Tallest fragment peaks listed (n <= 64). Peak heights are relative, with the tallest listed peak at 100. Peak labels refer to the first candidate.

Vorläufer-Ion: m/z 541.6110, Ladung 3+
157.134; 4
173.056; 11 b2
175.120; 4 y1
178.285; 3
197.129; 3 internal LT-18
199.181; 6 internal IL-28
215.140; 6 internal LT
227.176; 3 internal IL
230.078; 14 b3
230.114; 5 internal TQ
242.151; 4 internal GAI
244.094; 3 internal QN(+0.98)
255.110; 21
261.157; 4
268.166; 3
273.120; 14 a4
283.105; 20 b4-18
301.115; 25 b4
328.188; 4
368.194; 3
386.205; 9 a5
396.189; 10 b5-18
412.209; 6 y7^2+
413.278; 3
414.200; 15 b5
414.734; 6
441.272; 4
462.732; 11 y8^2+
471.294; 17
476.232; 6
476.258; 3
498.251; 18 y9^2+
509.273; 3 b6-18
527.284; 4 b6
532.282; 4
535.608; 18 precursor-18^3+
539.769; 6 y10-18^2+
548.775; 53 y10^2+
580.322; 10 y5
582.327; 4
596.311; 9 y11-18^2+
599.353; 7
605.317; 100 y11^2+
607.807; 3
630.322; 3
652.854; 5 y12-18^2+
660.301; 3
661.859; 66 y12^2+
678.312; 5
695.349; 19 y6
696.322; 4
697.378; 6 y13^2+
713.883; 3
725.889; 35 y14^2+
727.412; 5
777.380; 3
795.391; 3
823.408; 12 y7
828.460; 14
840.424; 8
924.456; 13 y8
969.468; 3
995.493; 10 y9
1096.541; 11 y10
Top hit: GDGAILTATQN(+0.98)GYGKR
Probability correct: 98%
Competing matches: n/a
Mods: deamidation on N11; Molecular formula: C68H111N21O25; Theoretical neutral mass: 1621.8060 Da; Share of listed intensity explained: 79%; Bond coverage: 11 of 15; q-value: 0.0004; Protein: DNA gyrase subunit A (gyrA, P0AES4); Location: 740-755; Order taken from the database: G1-D2, G12-K15

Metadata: The sample was sourced from Escherichia coli. Recorded for this sample: fraction: peptide SEC fraction 11. Protein cleavage by trypsin. Run on Orbitrap Fusion Lumos, fragmented with HCD.